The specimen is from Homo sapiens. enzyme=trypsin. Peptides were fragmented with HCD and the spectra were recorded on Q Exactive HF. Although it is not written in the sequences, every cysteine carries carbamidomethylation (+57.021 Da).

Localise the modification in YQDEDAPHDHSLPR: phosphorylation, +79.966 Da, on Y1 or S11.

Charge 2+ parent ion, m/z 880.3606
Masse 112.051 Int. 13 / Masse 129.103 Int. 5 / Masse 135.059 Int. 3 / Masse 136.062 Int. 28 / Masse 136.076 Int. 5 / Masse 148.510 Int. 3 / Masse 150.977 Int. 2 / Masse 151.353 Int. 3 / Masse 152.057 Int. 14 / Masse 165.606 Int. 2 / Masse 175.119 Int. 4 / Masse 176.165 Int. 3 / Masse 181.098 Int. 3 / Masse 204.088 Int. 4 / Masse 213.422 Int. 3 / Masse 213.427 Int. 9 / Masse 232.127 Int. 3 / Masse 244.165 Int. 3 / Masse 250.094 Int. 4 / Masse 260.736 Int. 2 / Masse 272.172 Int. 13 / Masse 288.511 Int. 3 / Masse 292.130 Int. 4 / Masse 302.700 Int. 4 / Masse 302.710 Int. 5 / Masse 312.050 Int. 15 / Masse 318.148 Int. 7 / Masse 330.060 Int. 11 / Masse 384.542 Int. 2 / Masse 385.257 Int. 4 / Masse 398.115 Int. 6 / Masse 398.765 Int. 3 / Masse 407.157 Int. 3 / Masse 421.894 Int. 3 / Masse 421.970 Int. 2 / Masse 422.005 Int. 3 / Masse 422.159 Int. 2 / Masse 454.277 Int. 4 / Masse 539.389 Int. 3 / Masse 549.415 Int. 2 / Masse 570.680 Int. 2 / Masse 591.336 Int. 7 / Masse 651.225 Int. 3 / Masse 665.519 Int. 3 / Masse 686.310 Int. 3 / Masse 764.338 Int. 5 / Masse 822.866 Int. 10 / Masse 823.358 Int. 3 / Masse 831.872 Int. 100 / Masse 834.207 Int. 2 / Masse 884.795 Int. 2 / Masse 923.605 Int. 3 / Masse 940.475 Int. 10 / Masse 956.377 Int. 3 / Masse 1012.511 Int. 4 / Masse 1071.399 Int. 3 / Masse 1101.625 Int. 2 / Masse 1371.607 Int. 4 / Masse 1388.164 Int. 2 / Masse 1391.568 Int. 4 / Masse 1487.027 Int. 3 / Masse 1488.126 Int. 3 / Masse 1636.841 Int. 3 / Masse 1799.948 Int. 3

The modification sits at S11, so the peptide is YQDEDAPHDHS[+79.9663]LPR. The signal assigned to b(2) at 292.130, b(3) at 407.157 and b(9) at 1071.399 is compatible with S11 and not with Y1.

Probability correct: 0.99
Labelled peaks: 272.172 = y(2) | 940.475 = y(8)-H3PO4 | 591.336 = y(5)-H3PO4 | 136.076 = imm(Y) | 454.277 = y(4)-H3PO4 | 385.257 = y(3) | 292.130 = b(2) | 175.119 = y(1) | 407.157 = b(3) | 1071.399 = b(9) | 651.225 = b(5) | 956.377 = b(8)